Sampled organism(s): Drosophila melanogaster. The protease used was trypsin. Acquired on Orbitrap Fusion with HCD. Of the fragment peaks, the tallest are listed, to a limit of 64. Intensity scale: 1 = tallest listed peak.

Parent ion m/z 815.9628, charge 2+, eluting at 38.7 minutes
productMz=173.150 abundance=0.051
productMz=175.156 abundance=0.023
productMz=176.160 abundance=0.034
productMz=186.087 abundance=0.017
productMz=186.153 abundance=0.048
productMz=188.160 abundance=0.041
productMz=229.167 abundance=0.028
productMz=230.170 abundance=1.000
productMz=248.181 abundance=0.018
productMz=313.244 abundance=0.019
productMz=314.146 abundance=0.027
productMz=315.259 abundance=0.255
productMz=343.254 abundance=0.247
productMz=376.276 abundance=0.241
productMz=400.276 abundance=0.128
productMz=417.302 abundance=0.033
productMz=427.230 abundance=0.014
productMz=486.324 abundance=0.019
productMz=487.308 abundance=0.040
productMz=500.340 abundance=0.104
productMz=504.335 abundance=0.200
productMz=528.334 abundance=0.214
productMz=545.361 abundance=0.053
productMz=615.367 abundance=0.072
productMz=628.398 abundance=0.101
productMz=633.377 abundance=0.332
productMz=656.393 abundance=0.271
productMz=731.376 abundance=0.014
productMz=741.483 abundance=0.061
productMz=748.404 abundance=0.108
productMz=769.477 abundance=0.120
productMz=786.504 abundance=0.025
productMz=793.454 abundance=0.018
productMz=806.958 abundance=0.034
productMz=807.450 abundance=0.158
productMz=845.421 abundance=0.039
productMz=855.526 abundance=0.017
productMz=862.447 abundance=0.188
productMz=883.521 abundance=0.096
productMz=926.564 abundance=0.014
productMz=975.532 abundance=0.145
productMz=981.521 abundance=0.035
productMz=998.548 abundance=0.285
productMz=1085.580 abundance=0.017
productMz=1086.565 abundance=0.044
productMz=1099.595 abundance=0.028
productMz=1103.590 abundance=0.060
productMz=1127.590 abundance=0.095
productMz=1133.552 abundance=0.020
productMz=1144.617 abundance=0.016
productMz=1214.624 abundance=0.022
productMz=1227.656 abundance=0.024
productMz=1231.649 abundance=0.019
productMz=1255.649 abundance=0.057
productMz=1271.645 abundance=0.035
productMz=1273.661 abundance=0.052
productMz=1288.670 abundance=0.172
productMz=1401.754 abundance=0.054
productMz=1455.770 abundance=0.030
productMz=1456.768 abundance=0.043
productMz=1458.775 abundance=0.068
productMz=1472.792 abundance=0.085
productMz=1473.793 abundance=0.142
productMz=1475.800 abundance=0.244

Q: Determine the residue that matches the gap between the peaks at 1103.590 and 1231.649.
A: The spacing of 128.059 matches glutamine (Q), whose residue mass is 128.059.

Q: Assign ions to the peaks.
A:
376.28: y1
504.34: y2
633.38: y3
748.40: y4
862.45: y5
975.53: y6
1103.59: y7
1231.65: y8
1288.67: y9
343.25: b1
400.28: b2
528.33: b3
656.39: b4
769.48: b5
883.52: b6
998.55: b7
1127.59: b8
1255.65: b9
486.32: y2-H2O
487.31: y2-NH3
615.37: y3-H2O
731.38: y4-NH3
845.42: y5-NH3
1085.58: y7-H2O
1086.57: y7-NH3
1214.62: y8-NH3
1271.65: y9-NH3
981.52: b7-NH3
315.26: a1
500.34: a3
628.40: a4
741.48: a5
855.53: a6
1099.60: a8
1227.66: a9
806.96: parent-H2O^2
807.45: parent-NH3^2
186.09: internal GQ
314.15: internal GQQ
427.23: internal GQQL
230.17: intact tag

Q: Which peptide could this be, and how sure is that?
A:
1. [+229.1629]-IGQQLNDEQK[+229.1629]: 99%

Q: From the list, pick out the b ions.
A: b1, b2, b3, b4, b5, b6, b7, b8 and b9.

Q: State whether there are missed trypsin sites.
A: No site was missed.

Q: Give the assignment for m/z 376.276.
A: The signal at m/z 376.276 is annotated y1: the last residue (K), charge 1+.